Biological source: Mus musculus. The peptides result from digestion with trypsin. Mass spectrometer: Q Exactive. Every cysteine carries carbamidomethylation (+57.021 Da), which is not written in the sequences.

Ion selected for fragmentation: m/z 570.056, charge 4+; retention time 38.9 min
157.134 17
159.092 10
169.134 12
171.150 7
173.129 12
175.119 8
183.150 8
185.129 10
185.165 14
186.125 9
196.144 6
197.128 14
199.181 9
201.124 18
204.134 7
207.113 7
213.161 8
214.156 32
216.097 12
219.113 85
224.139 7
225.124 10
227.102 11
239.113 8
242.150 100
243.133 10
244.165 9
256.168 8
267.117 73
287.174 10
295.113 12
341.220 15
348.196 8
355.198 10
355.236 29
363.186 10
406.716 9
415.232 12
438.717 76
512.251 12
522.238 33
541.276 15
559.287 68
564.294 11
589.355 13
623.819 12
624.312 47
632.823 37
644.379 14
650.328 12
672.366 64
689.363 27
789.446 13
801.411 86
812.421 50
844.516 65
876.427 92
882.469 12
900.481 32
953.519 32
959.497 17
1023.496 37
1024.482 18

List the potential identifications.
KSQASGIEVIQLFPEKGNM(+15.99)GK
Estimated confidence: firm
Next best: nothing close

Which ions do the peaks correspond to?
[(185.165, "internal VI-CO"), (186.125, "y2-H2O"), (204.134, "y2"), (213.161, "internal VI"), (214.156, "internal IQ-CO"), (216.097, "internal SQ"), (225.124, "internal IE-H2O"), (227.102, "internal PE"), (242.150, "internal IQ"), (243.133, "internal IE"), (287.174, "y3-CH4SO"), (341.220, "internal VIQ"), (355.198, "internal PEK"), (355.236, "internal IQL"), (406.716, "y8-CH4SO++"), (415.232, "b4"), (438.717, "y8++"), (512.251, "y9++"), (522.238, "y5"), (541.276, "b6-H2O"), (559.287, "b6"), (623.819, "y11-H2O++"), (624.312, "y11-NH3++"), (632.823, "y11++"), (644.379, "a7"), (650.328, "y6"), (672.366, "b7"), (689.363, "y12++"), (801.411, "b8"), (876.427, "y8"), (882.469, "b9-H2O"), (900.481, "b9"), (959.497, "y9-CH4SO"), (1023.496, "y9")]

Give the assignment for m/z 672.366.
mz=672.366; ion=b7; description=the first 7 residues (KSQASGI), charge 1+

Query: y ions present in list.
y2, y5, y6, y8, y9, y11 and y12.

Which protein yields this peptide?
Apoptosis-inducing factor 1, mitochondrial (Aifm1, Q9Z0X1), residues 321 to 341.